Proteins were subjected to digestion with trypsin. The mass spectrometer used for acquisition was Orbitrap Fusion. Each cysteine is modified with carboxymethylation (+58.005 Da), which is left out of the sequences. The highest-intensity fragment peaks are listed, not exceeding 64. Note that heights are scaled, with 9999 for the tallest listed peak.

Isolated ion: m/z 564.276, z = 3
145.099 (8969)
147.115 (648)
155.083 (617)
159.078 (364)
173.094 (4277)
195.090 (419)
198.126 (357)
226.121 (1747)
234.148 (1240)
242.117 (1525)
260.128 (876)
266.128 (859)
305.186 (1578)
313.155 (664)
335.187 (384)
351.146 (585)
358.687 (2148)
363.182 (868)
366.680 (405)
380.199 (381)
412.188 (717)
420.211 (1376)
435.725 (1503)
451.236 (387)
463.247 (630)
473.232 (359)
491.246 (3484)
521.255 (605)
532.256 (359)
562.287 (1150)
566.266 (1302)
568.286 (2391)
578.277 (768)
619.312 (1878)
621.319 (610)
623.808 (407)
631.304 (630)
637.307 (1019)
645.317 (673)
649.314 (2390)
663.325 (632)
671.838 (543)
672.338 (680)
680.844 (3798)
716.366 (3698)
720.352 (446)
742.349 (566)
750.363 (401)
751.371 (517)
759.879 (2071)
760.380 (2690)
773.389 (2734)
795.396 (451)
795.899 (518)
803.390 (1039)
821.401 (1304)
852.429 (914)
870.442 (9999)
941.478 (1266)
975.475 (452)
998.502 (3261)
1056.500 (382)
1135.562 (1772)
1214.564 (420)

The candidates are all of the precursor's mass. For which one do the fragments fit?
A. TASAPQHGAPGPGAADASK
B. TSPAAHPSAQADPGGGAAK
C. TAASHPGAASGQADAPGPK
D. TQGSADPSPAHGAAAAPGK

A

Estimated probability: 99%
Marked peaks: 145.099: a2, 147.115: y1, 155.083: b2-H2O, 159.078: int. AS, 173.094: b2, 195.090: int. HG, 198.126: int. PQ-CO, 226.121: int. PQ, 234.148: y2, 242.117: b3-H2O, 260.128: b3, 266.128: int. QH, 305.186: y3, 313.155: b4-H2O, 358.687: y8^2+, 363.182: int. PQH, 366.680: b8-H2O^2+, 380.199: int. PGPGA, 412.188: int. PGAAD, 420.211: y4, 435.725: y10^2+, 451.236: int. PGPGAA, 491.246: int. PQHGA, 562.287: y6, 568.286: y13^2+, 619.312: y7, 623.808: y14-NH3^2+, 671.838: y15-H2O^2+, 672.338: y15-H2O^2+ isotope, 680.844: y15^2+, 716.366: y8, 720.352: b17-H2O^2+, 750.363: b8, 751.371: y17-NH3^2+, 759.879: y17^2+, 760.380: y17^2+ isotope, 773.389: y9, 795.396: y18^2+, 795.899: y18^2+ isotope, 803.390: b9-H2O, 821.401: b9, 852.429: y10-H2O, 870.442: y10, 941.478: y11, 975.475: b11, 998.502: y12, 1135.562: y13